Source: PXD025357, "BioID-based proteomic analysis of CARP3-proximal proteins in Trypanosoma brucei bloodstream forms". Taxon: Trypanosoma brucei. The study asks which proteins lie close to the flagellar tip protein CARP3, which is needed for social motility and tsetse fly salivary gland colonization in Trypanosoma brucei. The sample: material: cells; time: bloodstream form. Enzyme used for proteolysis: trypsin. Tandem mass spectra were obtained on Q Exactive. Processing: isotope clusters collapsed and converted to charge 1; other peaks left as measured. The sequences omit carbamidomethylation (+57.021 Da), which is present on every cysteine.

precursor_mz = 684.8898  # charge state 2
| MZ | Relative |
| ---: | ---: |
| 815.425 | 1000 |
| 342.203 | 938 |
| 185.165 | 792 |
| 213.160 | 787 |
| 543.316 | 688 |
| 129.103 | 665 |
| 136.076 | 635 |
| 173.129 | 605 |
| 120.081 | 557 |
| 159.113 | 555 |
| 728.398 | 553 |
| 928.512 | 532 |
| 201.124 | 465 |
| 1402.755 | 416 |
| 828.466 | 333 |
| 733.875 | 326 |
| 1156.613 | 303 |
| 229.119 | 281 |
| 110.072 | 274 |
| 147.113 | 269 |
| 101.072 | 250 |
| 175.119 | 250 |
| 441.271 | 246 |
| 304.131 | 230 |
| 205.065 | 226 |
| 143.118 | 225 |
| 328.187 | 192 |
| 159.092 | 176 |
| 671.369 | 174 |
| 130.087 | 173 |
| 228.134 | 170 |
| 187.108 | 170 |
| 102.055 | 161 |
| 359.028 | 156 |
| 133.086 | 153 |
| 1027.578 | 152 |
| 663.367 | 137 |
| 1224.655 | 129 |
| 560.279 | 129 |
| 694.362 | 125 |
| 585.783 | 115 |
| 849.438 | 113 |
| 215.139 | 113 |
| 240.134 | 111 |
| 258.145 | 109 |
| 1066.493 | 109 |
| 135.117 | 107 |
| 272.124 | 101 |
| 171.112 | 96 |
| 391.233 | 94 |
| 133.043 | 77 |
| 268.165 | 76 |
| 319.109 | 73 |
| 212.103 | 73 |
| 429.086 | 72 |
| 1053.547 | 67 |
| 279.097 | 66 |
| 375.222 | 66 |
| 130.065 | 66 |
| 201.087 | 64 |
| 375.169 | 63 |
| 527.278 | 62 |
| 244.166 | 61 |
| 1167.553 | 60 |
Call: IVEVLSGGAPAVEK (secure)
Formula: C61H105N15O20; Theoretical neutral mass: 1367.7660 Da; Precursor mass error: -0.7 ppm; Bond coverage: 9 of 13; Precursor neutral mass: 1367.765 Da; Residues whose order the peaks leave open: I1-V2, G8-A9, P10-A11, V12-E13
Peak assignments:
ion	m/z
imm. E	102.055
y1-H2O	129.103
y1-NH3	130.087
AV-CO internal	143.118
y1	147.113
AV internal	171.112
LS-CO internal	173.129
a2	185.165
LS internal	201.124
b2	213.160
VE internal	229.119
APA internal	240.134
y2-H2O	258.145
PAV internal	268.165
VEV internal	328.187
b3	342.203
y3	375.222
b4	441.271
y5	543.316
y7	671.369
y8	728.398
y9	815.425
y10	928.512
y11	1027.578
y12	1156.613